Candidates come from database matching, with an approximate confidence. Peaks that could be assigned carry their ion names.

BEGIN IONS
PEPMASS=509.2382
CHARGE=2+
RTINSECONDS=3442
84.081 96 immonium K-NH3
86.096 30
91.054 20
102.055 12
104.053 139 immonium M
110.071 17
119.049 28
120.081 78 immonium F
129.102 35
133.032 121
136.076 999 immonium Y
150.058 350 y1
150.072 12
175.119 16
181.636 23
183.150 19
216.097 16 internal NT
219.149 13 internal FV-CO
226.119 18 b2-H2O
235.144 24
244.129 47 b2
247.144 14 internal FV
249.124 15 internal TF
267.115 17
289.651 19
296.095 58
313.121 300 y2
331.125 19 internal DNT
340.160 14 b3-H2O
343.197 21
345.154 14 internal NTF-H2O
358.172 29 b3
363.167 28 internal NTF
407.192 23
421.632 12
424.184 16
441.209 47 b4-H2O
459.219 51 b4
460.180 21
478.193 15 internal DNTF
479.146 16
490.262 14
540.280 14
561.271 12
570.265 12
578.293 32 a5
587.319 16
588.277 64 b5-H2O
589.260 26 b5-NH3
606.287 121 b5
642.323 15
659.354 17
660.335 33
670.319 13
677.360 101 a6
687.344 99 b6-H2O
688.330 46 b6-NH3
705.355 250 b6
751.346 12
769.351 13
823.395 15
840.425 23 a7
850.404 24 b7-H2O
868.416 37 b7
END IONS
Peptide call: KDNTFVYM
P(correct): 0.99
PTMs: none | Precursor mass error: -1.8 ppm | Cleavages seen: 6 of 7 | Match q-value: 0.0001

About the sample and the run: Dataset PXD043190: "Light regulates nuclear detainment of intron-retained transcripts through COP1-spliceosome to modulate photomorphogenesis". The biological material was derived from Arabidopsis thaliana. Sample conditions: genotype: DCS3 overexpression (HA tag); treatment: immunoprecipitation bait DCS3 (HA tag). Peptides were generated by digestion with trypsin. MS instrument: Orbitrap Fusion | fragmentation: HCD.